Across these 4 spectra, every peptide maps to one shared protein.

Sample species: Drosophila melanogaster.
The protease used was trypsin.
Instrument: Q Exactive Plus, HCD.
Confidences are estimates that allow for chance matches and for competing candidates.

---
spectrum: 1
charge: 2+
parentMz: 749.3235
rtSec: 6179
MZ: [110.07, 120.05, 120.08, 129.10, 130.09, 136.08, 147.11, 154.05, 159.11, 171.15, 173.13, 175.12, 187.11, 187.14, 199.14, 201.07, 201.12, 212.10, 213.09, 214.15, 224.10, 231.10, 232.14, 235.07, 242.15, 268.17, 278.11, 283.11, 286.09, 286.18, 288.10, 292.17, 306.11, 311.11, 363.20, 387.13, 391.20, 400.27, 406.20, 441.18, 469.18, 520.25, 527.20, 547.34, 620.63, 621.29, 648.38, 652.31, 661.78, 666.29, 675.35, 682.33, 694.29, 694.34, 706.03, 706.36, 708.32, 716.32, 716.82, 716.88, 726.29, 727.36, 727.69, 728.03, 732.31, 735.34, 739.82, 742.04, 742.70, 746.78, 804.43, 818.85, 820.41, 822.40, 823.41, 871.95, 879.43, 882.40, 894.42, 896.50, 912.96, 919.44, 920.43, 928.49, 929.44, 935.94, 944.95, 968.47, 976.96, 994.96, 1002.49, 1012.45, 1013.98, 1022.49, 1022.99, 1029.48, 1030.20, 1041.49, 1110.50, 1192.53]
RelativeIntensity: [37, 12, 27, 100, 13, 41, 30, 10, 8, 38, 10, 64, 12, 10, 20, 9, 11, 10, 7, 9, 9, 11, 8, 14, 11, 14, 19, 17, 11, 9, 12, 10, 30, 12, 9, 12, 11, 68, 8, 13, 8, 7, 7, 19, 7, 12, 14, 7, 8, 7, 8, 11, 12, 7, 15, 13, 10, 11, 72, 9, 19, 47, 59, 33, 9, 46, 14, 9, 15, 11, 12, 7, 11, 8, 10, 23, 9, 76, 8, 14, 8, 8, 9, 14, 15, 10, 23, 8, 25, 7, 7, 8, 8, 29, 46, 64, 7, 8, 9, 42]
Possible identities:
1. ASM[+15.9949]YFFNTNSSGR (99%)
Ions assigned:
mz,ion
175.12,y1+ +R
232.14,y2+ +G
406.20,y4+ +SS
520.25,y5+ +N
621.29,y6+ +T
735.34,y7+ +N
882.40,y8+ +F
1029.48,y9+ +F
1192.53,y10+ +Y
306.11,b3+ +ASM[+15.9949]
469.18,b4+ +Y
1012.45,y9-NH3+
661.78,y11-NH3++
288.10,b3-H2O+
278.11,a3+
441.18,a4+
120.08,immonium F
136.08,immonium Y

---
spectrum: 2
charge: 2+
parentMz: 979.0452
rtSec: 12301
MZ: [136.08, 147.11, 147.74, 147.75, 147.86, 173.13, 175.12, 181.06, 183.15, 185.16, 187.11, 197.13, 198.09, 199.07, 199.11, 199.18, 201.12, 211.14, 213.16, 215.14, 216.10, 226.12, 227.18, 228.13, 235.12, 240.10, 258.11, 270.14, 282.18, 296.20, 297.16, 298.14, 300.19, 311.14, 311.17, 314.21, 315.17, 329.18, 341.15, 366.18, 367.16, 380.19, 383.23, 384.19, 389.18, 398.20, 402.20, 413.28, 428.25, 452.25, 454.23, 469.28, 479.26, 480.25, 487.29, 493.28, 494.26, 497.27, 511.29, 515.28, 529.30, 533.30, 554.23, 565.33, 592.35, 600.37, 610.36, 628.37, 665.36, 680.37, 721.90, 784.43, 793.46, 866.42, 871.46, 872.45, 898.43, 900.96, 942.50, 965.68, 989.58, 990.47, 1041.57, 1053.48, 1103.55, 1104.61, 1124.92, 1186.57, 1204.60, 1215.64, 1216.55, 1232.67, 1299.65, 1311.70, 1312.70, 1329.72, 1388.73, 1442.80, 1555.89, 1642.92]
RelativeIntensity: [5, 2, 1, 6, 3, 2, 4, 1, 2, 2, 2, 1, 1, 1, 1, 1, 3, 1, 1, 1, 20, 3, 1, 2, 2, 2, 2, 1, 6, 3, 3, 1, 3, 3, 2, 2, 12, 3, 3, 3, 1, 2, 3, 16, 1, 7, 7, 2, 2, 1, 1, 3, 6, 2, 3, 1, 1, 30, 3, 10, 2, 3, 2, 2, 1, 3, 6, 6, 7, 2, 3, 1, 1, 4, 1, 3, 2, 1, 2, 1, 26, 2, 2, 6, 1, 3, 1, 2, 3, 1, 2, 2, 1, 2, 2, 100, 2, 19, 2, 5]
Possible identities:
1. SQVSIIPQDPVLFSGTLR (99%)
Ions assigned:
mz,ion
175.12,y1+ +R
533.30,y5+
680.37,y6+ +F
793.46,y7+ +L
989.58,y9+ +PV
1104.61,y10+ +D
1232.67,y11+ +Q
1329.72,y12+ +P
665.36,y12++
1442.80,y13+ +I
721.90,y13++
1555.89,y14+ +I
1642.92,y15+ +S
216.10,b2+ +SQ
315.17,b3+ +V
402.20,b4+ +S
515.28,b5+ +I
628.37,b6+ +I
1215.64,y11-NH3+
1311.70,y12-H2O+
1312.70,y12-NH3+
198.09,b2-H2O+
199.07,b2-NH3+
297.16,b3-H2O+
298.14,b3-NH3+
384.19,b4-H2O+
497.27,b5-H2O+
610.36,b6-H2O+
487.29,a5+
600.37,a6+
173.13,int. SI-CO
183.15,int. IP-CO
185.16,int. VL-CO
187.11,int. VS
197.13,int. PV
199.18,int. II-CO
201.12,int. SI
211.14,int. IP
213.16,int. VL
215.14,int. TL
226.12,int. PQ
227.18,int. II
228.13,int. QV
282.18,int. VSI-H2O
296.20,int. SII-H2O
300.19,int. VSI
314.21,int. SII
341.15,int. PQD
413.28,int. VSII
428.25,int. QVSI
454.23,int. IPQD

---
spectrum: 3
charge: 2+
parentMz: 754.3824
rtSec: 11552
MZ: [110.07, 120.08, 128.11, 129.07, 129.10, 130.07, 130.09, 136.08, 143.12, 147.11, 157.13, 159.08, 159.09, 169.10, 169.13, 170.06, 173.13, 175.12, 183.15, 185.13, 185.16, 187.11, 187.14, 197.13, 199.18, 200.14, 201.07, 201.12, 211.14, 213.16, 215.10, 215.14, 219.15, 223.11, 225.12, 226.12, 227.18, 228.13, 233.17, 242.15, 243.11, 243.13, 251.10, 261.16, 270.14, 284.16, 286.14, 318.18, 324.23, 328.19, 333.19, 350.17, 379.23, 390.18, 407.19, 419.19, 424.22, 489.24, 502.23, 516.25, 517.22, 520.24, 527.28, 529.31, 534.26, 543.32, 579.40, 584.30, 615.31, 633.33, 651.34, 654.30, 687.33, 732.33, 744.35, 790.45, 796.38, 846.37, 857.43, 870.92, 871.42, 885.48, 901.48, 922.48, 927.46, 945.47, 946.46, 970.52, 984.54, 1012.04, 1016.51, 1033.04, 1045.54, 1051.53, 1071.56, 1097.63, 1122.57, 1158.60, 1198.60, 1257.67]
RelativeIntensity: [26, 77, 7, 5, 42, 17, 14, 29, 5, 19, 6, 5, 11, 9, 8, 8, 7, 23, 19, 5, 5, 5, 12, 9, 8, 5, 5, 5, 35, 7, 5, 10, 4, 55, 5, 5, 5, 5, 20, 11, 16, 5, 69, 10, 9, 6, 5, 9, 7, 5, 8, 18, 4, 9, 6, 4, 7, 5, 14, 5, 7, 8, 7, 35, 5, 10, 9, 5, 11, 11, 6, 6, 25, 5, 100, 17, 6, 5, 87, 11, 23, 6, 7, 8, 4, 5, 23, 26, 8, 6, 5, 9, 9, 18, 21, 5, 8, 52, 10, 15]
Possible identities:
1. SYVSTLIGGLNC[+125.0477]R (99%)
Ions assigned:
mz,ion
175.12,y1+ +R
517.22,y3+ +NC[+125.0477]
687.33,y5+ +GL
744.35,y6+ +G
857.43,y7+ +I
970.52,y8+ +L
1071.56,y9+ +T
1158.60,y10+ +S
1257.67,y11+ +V
251.10,b2+ +SY
350.17,b3+ +V
651.34,b6+ +STL
527.28,y9-H2O++
419.19,b4-H2O+
520.24,b5-H2O+
633.33,b6-H2O+
223.11,a2+
228.13,int. IGG
136.08,immonium Y

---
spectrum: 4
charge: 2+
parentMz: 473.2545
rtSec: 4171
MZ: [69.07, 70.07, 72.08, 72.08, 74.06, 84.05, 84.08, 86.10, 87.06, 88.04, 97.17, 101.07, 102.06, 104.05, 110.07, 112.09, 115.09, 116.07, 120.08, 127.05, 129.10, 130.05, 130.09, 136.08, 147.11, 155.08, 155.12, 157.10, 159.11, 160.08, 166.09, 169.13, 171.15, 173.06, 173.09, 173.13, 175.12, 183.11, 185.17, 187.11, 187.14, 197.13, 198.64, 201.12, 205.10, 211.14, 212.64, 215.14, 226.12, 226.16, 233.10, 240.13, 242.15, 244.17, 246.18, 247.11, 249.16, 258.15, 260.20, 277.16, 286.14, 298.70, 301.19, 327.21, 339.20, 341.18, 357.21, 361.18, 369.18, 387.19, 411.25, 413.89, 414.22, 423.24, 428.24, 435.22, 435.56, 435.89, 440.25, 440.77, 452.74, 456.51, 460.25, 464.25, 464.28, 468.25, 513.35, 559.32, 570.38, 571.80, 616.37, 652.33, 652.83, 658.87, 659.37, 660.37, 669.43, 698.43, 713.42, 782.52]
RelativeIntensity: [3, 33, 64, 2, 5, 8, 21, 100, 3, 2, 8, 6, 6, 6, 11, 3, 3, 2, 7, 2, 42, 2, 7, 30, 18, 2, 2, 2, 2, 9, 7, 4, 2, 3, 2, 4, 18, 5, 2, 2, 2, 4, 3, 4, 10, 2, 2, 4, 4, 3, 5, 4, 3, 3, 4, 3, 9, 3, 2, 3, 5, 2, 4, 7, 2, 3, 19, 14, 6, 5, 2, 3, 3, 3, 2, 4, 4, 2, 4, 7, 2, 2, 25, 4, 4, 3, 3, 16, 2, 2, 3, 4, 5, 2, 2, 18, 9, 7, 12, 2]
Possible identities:
1. GDLTVVGER (99%)
Ions assigned:
mz,ion
175.12,y1+ +R
361.18,y3+ +GE
460.25,y4+ +V
559.32,y5+ +V
660.37,y6+ +T
173.06,b2+ +GD
286.14,b3+ +L
387.19,b4+ +T
369.18,b4-H2O+
468.25,b5-H2O+
258.15,a3+
464.25,parent-H2O++
357.21,int. TVVG
72.08,immonium V
74.06,immonium T
84.05,immonium E-H2O
86.10,immonium L/I
88.04,immonium D
102.06,immonium E
112.09,immonium R-NH3

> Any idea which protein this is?
LD17001p (rdog, Q961D3).

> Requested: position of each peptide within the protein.
GDLTVVGER (563-571), ASMYFFNTNSSGR (863-875), SQVSIIPQDPVLFSGTLR (1172-1189), SYVSTLIGGLNCR (1214-1226).

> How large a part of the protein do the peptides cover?
Out of 1374 residues, 53; that is 4%.